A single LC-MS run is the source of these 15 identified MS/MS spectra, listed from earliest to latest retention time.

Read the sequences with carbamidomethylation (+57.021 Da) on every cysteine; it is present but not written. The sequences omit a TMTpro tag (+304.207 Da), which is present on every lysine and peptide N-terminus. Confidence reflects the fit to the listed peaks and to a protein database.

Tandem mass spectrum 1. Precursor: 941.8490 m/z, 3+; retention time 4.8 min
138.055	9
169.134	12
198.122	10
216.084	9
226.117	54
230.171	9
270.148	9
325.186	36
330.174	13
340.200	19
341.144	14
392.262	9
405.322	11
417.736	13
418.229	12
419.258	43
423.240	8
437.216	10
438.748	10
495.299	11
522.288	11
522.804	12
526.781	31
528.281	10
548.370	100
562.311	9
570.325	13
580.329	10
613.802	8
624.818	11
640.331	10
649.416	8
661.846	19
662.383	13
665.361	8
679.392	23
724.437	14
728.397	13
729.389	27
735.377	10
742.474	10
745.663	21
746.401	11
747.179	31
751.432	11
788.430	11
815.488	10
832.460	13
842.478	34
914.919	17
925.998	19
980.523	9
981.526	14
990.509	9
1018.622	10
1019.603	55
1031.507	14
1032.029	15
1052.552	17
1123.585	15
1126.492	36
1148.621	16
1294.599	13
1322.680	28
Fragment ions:
548.370  y2 +PK
649.416  y3 +T
1019.603  y7
751.432  y12++
580.329  b3 +STS
679.392  b4 +V
981.526  b7 +SSQ
1052.552  b8 +A
1123.585  b9 +A
1322.680  b11 +QA
562.311  b3-H2O
325.186  int PQV
Call: STSVSSQAAQAASPQVPATTTPK
Reliability: high, 90%
Could also be: none close
Modified residues: only the fixed ones
Calculated mass: 2822.5271 Da
Mass error: -0.7 ppm
Bond coverage: 9 of 22
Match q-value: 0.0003
Species: Homo sapiens
Precursor neutral mass: 2822.525 Da
Order not shown by the fragments: S1-S3, S5-Q7, Q10-A11, A12-V16, P17-T20, P22-K23

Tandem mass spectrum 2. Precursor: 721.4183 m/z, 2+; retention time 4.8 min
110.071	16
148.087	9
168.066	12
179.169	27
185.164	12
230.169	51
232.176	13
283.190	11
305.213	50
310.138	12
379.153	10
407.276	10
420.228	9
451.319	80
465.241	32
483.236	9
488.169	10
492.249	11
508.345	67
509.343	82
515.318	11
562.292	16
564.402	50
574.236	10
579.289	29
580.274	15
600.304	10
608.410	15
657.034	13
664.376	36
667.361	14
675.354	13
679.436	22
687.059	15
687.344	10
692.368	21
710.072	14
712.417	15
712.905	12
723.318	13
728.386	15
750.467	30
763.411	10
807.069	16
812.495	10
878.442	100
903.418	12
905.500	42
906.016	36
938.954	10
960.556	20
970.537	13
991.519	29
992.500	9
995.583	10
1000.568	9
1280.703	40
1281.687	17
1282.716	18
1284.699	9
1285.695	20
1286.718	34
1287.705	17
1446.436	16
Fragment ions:
451.319  y1 +K
564.402  y2 +I
679.436  y3 +D
750.467  y4 +A
465.241  b1 +C
579.289  b2 +N
692.368  b3 +I
763.411  b4 +A
878.442  b5 +D
991.519  b6 +I
960.556  y6-NH3
675.354  b3-NH3
664.376  a3
712.417  precursor-H2O++
712.905  precursor-NH3++
305.213  cleaved tag
Call: CNIADIK
Reliability: very high, 99%
Could also be: none close
Modified residues: only the fixed ones
Calculated mass: 1440.8256 Da
Mass error: -2.4 ppm
Bond coverage: 6 of 6
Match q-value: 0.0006
Species: Homo sapiens
Precursor neutral mass: 1440.822 Da
Order not shown by the fragments: none

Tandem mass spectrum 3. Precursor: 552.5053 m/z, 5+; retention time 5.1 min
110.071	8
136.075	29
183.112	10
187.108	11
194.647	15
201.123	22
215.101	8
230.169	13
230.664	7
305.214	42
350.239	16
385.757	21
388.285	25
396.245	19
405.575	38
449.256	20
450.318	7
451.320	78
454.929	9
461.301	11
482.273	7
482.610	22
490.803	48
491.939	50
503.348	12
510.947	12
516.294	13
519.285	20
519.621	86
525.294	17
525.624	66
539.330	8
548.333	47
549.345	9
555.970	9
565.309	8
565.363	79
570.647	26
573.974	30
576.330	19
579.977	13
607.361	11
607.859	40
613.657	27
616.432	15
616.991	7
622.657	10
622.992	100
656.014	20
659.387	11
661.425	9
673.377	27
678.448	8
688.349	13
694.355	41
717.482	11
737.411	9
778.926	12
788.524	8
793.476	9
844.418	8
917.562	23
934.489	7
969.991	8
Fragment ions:
451.320  y1 +K
565.363  y2 +N
678.448  y3 +L
793.476  y4 +D
490.803  b4++
539.330  b5++ +P
607.859  b6++ +H
405.575  b6+++
673.377  b7++ +M
449.256  b7+++
737.411  b8++ +Q
491.939  b8+++
525.624  b9+++ +T
579.977  b10+++ +Y
622.992  b11+++ +E
656.014  b12+++ +V
694.355  b13+++ +D
548.333  y2-NH3
661.425  y3-NH3
778.926  b9-H2O++
187.108  int VD-CO
215.101  int VD
110.071  Imm-H
136.075  Imm-Y
305.214  cleaved tag
Call: AGDKPHMQTYEVDLNK
Reliability: very high, 99%
Could also be: none close
Modified residues: only the fixed ones
Calculated mass: 2757.4941 Da
Mass error: -1.5 ppm
Bond coverage: 12 of 15
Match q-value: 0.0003
Species: Homo sapiens
Precursor neutral mass: 2757.490 Da
Order not shown by the fragments: A1-K4

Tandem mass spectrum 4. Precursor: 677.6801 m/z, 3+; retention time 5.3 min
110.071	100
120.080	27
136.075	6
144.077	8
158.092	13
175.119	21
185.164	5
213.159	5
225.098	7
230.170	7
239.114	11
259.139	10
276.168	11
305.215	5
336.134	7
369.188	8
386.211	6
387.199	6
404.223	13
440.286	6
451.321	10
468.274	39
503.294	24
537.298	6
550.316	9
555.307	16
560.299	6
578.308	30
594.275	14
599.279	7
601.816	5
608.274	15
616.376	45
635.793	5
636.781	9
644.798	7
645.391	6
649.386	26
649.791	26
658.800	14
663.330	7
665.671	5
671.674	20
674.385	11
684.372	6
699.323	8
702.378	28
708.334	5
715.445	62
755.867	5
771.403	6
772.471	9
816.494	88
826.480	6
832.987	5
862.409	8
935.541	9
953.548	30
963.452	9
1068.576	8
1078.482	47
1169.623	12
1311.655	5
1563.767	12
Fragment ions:
175.119  y1 +R
276.168  y2 +T
404.223  y3 +Q
503.294  y4 +V
616.376  y5 +L
715.445  y6 +V
816.494  y7 +T
953.548  y8 +H
1068.576  y9 +D
1169.623  y10 +T
1563.767  y13 +SFC
468.274  b1 +Y
555.307  b2 +S
702.378  b3 +F
862.409  b4 +C
963.452  b5 +T
1078.482  b6 +D
608.274  b7++ +H
658.800  b8++ +T
708.334  b9++ +V
158.092  y1-NH3
259.139  y2-NH3
386.211  y3-H2O
387.199  y3-NH3
935.541  y8-H2O
1311.655  y11-H2O
537.298  b2-H2O
684.372  b3-H2O
599.279  b7-H2O++
649.791  b8-H2O++
699.323  b9-H2O++
755.867  b10-H2O++
440.286  a1
674.385  a3
671.674  precursor-H2O+++
185.164  int VL-CO
213.159  int VL
239.114  int HT
110.071  Imm-H
120.080  Imm-F
136.075  Imm-Y
305.215  cleaved tag
Call: YSFCTDHTVLVQTR
Reliability: very high, 99%
Could also be: none close
Modified residues: only the fixed ones
Calculated mass: 2030.0216 Da
Mass error: -1.5 ppm
Bond coverage: 13 of 13
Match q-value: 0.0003
Species: Homo sapiens
Precursor neutral mass: 2030.018 Da
Order not shown by the fragments: none

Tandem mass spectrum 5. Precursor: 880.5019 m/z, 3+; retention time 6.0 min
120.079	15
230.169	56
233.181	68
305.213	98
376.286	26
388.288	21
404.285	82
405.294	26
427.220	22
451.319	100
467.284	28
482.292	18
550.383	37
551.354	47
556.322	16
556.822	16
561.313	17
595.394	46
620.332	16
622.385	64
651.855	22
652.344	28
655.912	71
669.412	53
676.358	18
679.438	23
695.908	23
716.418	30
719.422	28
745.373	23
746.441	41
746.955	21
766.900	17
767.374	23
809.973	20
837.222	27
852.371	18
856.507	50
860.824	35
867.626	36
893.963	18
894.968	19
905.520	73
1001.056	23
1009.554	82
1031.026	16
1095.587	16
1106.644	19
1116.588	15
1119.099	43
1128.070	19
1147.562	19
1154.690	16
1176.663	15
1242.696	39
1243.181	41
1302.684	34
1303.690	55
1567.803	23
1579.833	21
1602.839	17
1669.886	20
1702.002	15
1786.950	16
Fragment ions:
451.319  y1 +K
550.383  y2 +V
679.438  y3 +E
1302.684  y9
651.855  y9++
1009.554  y13++
404.285  b1 +V
551.354  b2 +F
622.385  b3 +A
905.520  b6 +PGE
669.412  b7++ +K
746.441  b9++ +PG
1001.056  y13-NH3++
376.286  a1
120.079  Imm-F
305.213  cleaved tag
Call: VFAPGEKPGNEPEEVK
Reliability: very high, 99%
Could also be: none close
Modified residues: only the fixed ones
Calculated mass: 2638.4788 Da
Mass error: +1.9 ppm
Bond coverage: 9 of 15
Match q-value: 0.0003
Species: Homo sapiens
Precursor neutral mass: 2638.484 Da
Order not shown by the fragments: P4-E6, P8-G9, N10-E13

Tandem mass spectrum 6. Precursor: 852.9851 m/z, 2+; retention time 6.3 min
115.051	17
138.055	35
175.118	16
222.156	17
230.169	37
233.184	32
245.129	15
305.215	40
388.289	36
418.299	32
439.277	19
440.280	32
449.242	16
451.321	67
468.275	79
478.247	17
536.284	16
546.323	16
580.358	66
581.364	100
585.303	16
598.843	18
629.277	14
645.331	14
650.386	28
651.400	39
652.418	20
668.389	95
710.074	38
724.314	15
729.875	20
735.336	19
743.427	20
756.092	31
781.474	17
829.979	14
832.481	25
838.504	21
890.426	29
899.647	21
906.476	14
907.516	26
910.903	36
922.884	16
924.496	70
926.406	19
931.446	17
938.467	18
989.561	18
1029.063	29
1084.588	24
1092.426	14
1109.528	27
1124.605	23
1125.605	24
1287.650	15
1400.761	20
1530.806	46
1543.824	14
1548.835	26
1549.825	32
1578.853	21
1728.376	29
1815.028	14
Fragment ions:
451.321  y1 +K
580.358  y2 +E
651.400  y3 +A
924.496  y6 +GSE
1124.605  y8 +SI
468.275  b1 +Y
581.364  b2 +I
668.389  b3 +S
781.474  b4 +I
838.504  b5 +G
1125.605  b8 +SEA
906.476  y6-H2O
650.386  b3-H2O
907.516  b6-H2O
440.280  a1
305.215  cleaved tag
Call: YISIGSEAEK
Reliability: very high, 99%
Could also be: none close
Modified residues: only the fixed ones
Calculated mass: 1703.9591 Da
Mass error: -2.0 ppm
Bond coverage: 8 of 9
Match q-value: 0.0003
Species: Homo sapiens
Precursor neutral mass: 1703.956 Da
Order not shown by the fragments: S6-E7

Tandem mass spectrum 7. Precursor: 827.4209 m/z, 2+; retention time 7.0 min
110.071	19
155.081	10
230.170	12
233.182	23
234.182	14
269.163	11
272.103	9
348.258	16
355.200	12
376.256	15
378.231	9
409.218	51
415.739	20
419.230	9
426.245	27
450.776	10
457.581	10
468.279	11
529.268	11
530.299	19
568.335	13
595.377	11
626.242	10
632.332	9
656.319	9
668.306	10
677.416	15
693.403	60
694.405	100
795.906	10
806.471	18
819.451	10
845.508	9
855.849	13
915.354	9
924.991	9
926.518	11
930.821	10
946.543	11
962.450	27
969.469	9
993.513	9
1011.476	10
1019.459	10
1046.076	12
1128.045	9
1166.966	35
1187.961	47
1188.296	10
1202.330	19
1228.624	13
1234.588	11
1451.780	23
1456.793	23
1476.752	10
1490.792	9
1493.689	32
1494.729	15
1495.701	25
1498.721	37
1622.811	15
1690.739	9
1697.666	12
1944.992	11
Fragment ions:
426.245  y4
693.403  y7 +GPL
376.256  b1 +A
409.218  y4-NH3
348.258  a1
Call: AFYCDGPLPGPR
Reliability: high, 90%
Could also be: none close
Modified residues: only the fixed ones
Calculated mass: 1652.8306 Da
Mass error: -2.0 ppm
Bond coverage: 3 of 11
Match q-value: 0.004
Species: Homo sapiens
Precursor neutral mass: 1652.827 Da
Order not shown by the fragments: F2-D5, G6-L8, P9-R12

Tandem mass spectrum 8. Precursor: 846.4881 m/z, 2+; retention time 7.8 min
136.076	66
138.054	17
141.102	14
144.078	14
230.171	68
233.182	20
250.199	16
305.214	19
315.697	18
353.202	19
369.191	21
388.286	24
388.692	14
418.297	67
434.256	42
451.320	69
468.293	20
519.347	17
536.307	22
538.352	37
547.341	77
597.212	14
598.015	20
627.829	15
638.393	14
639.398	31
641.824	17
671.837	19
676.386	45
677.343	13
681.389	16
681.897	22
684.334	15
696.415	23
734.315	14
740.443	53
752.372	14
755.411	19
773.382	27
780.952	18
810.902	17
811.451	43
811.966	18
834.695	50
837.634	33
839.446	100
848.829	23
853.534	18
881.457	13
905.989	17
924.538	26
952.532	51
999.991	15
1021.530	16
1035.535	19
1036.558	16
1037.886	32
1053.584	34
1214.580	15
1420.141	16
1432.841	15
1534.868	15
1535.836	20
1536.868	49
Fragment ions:
451.320  y1 +K
538.352  y2 +S
639.398  y3 +T
740.443  y4 +T
853.534  y5 +I
418.297  b1 +L
547.341  b2 +E
676.386  b3 +E
839.446  b4 +Y
952.532  b5 +I
1053.584  b6 +T
519.347  a2
811.451  a4
924.538  a5
136.076  Imm-Y
305.214  cleaved tag
Call: LEEYITTSK
Reliability: very high, 99%
Could also be: none close
Modified residues: only the fixed ones
Calculated mass: 1690.9638 Da
Mass error: -1.3 ppm
Bond coverage: 8 of 8
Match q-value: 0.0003
Species: Homo sapiens
Precursor neutral mass: 1690.962 Da
Order not shown by the fragments: none

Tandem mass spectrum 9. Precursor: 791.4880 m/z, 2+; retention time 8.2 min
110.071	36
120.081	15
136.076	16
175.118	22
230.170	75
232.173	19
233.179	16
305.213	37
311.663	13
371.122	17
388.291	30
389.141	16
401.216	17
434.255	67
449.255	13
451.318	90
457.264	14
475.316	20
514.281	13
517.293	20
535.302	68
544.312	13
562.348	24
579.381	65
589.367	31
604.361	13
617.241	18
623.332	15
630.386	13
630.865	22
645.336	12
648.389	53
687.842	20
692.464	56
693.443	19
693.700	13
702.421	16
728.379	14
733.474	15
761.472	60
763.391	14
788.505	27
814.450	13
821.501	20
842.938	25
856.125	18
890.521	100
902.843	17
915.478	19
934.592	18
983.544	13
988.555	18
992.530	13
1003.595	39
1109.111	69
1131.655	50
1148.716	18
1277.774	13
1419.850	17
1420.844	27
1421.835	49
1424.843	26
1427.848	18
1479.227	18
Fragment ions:
451.318  y1 +K
579.381  y2 +Q
692.464  y3 +I
821.501  y4 +E
934.592  y5 +L
1148.716  y7 +TL
434.255  b1 +E
535.302  b2 +T
648.389  b3 +L
761.472  b4 +L
890.521  b5 +E
1003.595  b6 +I
1131.655  b7 +Q
562.348  y2-NH3
517.293  b2-H2O
630.386  b3-H2O
733.474  a4
457.264  int TLLE
305.213  cleaved tag
Call: ETLLEIQK
Reliability: very high, 99%
Could also be: none close
Modified residues: only the fixed ones
Calculated mass: 1580.9635 Da
Mass error: -1.3 ppm
Bond coverage: 7 of 7
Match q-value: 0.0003
Species: Homo sapiens
Precursor neutral mass: 1580.961 Da
Order not shown by the fragments: none

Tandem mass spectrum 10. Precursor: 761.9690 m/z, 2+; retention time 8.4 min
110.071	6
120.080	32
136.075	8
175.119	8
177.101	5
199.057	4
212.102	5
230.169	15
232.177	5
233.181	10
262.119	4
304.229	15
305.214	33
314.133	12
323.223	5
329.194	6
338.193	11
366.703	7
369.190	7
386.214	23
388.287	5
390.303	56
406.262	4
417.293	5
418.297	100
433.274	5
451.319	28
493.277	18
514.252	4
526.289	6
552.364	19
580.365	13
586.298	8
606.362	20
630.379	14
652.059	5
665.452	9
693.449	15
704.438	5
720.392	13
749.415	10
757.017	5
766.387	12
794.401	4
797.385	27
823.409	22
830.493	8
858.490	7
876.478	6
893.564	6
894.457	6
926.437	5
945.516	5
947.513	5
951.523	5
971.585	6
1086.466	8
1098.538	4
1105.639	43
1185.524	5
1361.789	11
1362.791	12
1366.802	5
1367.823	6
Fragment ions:
451.319  y1 +K
580.365  y2 +E
693.449  y3 +L
893.564  y5 +TV
1105.639  y7 +PD
418.297  b1 +I
630.379  b3 +PD
830.493  b5 +TV
390.303  a1
314.133  int PDT
526.289  int PDTVL
305.214  cleaved tag
Call: IPDTVLEK
Reliability: very high, 99%
Could also be: none close
Modified residues: only the fixed ones
Calculated mass: 1521.9263 Da
Mass error: -1.9 ppm
Bond coverage: 5 of 7
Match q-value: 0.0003
Species: Homo sapiens
Precursor neutral mass: 1521.923 Da
Order not shown by the fragments: P2-D3, T4-V5

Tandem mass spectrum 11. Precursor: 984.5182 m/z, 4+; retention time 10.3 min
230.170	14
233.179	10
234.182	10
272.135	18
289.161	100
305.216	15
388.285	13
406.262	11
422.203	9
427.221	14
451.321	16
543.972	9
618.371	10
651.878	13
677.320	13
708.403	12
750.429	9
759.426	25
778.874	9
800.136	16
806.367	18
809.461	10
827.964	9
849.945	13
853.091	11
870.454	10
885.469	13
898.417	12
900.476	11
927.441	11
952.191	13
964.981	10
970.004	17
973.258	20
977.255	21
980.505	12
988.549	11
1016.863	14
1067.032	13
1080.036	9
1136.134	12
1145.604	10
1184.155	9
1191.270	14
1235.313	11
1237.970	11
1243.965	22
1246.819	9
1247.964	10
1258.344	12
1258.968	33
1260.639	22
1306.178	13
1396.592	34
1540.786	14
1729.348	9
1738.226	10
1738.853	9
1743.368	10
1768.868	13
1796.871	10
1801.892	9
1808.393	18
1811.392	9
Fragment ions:
289.161  y2 +NR
677.320  y6
806.367  y7 +E
1396.592  y12
406.262  b1 +T
870.454  b5
651.878  b6++ +K
759.426  b8++ +NT
809.461  b13+++
272.135  y2-NH3
1080.036  y16-NH3++
750.429  b8-H2O++
305.216  cleaved tag
Call: TESTFKNTEISFKLGQEFEETTADNR
Reliability: high, 90%
Could also be: none close
Modified residues: only the fixed ones
Calculated mass: 3934.0418 Da
Mass error: +0.5 ppm
Bond coverage: 9 of 25
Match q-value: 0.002
Species: Homo sapiens
Precursor neutral mass: 3934.044 Da
Order not shown by the fragments: E2-F5, N7-T8, E9-K13, G15-E19, T21-D24, N25-R26

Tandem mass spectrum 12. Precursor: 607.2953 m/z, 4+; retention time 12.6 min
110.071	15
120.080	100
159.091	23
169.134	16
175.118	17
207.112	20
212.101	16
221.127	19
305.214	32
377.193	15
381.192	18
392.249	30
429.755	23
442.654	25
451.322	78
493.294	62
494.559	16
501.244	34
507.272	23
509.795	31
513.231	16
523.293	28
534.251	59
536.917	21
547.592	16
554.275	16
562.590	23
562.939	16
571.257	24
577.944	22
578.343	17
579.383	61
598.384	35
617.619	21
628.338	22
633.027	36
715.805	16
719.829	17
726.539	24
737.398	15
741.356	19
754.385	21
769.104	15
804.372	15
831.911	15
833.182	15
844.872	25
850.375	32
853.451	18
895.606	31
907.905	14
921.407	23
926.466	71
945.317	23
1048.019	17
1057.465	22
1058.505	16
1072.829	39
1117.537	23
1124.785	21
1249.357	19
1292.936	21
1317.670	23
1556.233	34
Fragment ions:
175.118  y1 +R
501.244  y3 +YY
850.375  y6 +SFD
921.407  y7 +A
1117.537  y9 +PV
507.272  b2 +DS
392.249  a1
578.343  a3
120.080  Imm-F
159.091  Imm-W
305.214  cleaved tag
Call: DSVM[Oxidation]VSWSPPVASFDYYR
Reliability: high, 90%
Could also be: none close
Modified residues: oxidation on M4
Calculated mass: 2425.1585 Da
Mass error: -2.6 ppm
Bond coverage: 6 of 17
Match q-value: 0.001
Species: Homo sapiens
Precursor neutral mass: 2425.152 Da
Order not shown by the fragments: D1-S2, V3-P9, P10-V11, S13-D15

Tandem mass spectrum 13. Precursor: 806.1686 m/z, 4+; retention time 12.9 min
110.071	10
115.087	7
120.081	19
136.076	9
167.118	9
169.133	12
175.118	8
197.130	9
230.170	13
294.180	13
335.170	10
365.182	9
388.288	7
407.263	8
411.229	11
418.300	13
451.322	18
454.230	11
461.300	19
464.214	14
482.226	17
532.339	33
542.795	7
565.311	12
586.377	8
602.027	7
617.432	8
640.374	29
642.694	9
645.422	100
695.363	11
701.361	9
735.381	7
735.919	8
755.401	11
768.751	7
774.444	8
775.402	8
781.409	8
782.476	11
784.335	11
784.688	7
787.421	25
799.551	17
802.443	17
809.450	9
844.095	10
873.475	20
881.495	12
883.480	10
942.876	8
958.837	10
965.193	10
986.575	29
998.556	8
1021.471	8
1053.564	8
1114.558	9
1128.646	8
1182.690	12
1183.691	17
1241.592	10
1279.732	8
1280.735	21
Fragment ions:
175.118  y1 +R
586.377  y5
802.443  y7 +SE
873.475  y8 +A
986.575  y9 +L
1182.690  y11 +PV
1279.732  y12 +P
640.374  y12++
418.300  b1 +I
532.339  b2 +N
645.422  b3 +L
775.402  y15-NH3++
617.432  a3
294.180  int PPV
407.263  int PPVL
482.226  int PPGTE
1183.691  y11 isotope
Call: INLPPSTGCGCPPGTEPPVLASEVQALR
Reliability: high, 90%
Could also be: none close
Modified residues: only the fixed ones
Calculated mass: 3220.6545 Da
Mass error: -2.9 ppm
Bond coverage: 10 of 27
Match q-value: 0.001
Species: Homo sapiens
Precursor neutral mass: 3220.645 Da
Order not shown by the fragments: P4-E16, P18-V19, S22-E23, V24-L27

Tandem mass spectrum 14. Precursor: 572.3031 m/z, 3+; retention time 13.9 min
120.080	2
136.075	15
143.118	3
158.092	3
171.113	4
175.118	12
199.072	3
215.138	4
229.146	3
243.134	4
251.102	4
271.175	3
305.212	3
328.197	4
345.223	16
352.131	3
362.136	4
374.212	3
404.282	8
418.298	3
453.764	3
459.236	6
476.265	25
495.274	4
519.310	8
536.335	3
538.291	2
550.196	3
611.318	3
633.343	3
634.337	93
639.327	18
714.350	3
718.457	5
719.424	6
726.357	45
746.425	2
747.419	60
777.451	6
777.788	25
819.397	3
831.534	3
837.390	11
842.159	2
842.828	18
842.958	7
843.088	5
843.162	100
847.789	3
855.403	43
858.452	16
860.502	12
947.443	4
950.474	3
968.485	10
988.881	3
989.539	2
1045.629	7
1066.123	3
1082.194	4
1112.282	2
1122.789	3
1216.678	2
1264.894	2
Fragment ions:
175.118  y1 +R
345.223  y3 +GI
476.265  y4 +M
639.327  y5 +Y
726.357  y6 +S
855.403  y7 +E
968.485  y8 +L
404.282  b1 +V
519.310  b2 +D
634.337  b3 +D
747.419  b4 +L
860.502  b5 +L
989.539  b6 +E
158.092  y1-NH3
271.175  y2-NH3
328.197  y3-NH3
459.236  y4-NH3
837.390  y7-H2O
950.474  y8-H2O
719.424  a4
143.118  int GI-CO
171.113  int GI
215.138  int LE-CO
243.134  int LE
251.102  int SY
352.131  int YMG
136.075  Imm-Y
305.212  cleaved tag
Call: VDDLLESYMGIR
Reliability: very high, 99%
Could also be: none close
Modified residues: only the fixed ones
Calculated mass: 1713.8932 Da
Mass error: -3.3 ppm
Bond coverage: 10 of 11
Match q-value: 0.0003
Precursor neutral mass: 1713.887 Da
Order not shown by the fragments: G10-I11

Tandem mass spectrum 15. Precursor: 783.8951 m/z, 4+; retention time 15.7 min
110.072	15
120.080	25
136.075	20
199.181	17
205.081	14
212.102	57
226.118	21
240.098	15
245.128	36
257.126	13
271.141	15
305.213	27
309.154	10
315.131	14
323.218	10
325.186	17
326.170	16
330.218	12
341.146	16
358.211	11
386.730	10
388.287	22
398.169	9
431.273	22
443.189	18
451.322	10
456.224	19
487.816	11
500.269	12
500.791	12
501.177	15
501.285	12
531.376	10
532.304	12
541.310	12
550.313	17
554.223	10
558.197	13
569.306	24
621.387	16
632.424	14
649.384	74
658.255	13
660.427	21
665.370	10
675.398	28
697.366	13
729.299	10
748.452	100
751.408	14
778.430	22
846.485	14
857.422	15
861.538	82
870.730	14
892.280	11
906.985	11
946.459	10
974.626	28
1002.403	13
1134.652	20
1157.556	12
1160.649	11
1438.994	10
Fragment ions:
205.081  y2 +DA
946.459  y8
1157.556  y10 +PN
550.313  b3 +GTS
649.384  b4 +V
748.452  b5 +V
861.538  b6 +L
974.626  b7 +I
1134.652  b8 +C
315.131  y3-H2O
443.189  y4-H2O
532.304  b3-H2O
621.387  a4
309.154  int PNP
325.186  int IPN
341.146  int PQD
358.211  int PFI
398.169  int PQDG
456.224  int PNPF
501.177  int CPQD
569.306  int PNPFI
658.255  int PQDGME
697.366  int PNPFIQ
120.080  Imm-F
305.213  cleaved tag
Call: GTSVVLICPQDGMEAIPNPFIQQQDA
Reliability: high, 90%
Could also be: none close
Modified residues: only the fixed ones
Calculated mass: 3131.5592 Da
Mass error: -2.5 ppm
Bond coverage: 9 of 25
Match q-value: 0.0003
Species: Homo sapiens
Precursor neutral mass: 3131.551 Da
Order not shown by the fragments: G1-S3, P9-I16, P17-N18, P19-Q24, D25-A26

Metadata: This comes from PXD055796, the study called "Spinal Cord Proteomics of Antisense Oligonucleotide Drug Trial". This one is from Homo sapiens. Proteolysis: trypsin. Spectra were recorded on Orbitrap Astral using HCD fragmentation.